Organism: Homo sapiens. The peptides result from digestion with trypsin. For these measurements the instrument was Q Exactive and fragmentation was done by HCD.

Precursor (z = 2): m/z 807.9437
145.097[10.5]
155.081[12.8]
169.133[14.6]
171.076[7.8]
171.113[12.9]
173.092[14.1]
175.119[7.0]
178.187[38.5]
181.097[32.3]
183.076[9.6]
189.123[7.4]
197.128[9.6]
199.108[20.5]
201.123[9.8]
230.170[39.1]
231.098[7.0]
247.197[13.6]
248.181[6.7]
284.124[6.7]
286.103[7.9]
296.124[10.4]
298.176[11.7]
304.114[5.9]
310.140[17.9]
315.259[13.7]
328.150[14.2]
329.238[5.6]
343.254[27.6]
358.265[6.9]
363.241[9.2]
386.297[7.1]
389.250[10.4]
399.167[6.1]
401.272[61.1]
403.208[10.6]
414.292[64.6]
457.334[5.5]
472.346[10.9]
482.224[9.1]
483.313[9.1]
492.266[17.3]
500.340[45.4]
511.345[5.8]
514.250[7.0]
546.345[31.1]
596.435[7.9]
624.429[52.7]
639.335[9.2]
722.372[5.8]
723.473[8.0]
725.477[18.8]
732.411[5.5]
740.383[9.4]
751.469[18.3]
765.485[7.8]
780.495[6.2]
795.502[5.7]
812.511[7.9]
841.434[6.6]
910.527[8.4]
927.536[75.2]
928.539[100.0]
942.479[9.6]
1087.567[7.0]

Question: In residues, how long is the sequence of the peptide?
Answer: It has 14 residues.

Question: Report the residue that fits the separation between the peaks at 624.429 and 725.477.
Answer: The distance between the peaks is 101.048, which fits the residue mass of threonine (T), 101.048.

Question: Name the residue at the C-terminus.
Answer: V = valine.

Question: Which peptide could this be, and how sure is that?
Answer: [TMT6plex]-LAPITSDPTEATAV (0.99)

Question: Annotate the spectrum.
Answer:
171.11	y2-H2O
189.12	y2
230.17	cleaved tag
286.10	internal TSD-H2O
304.11	internal TSD
310.14	internal PTE-H2O
315.26	a1
328.15	internal PTE
343.25	b1
386.30	a2
414.29	b2
511.35	b3
514.25	internal PITSD
596.44	a4
624.43	b4
725.48	b5
812.51	b6
927.54	b7

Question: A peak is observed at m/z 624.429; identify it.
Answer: It is b4 at m/z 624.429: the first 4 residues (LAPI), charge 1+.

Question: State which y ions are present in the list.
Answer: y2.

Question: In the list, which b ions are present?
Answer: b1, b2, b3, b4, b5, b6 and b7.

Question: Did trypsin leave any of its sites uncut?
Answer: The peptide contains none.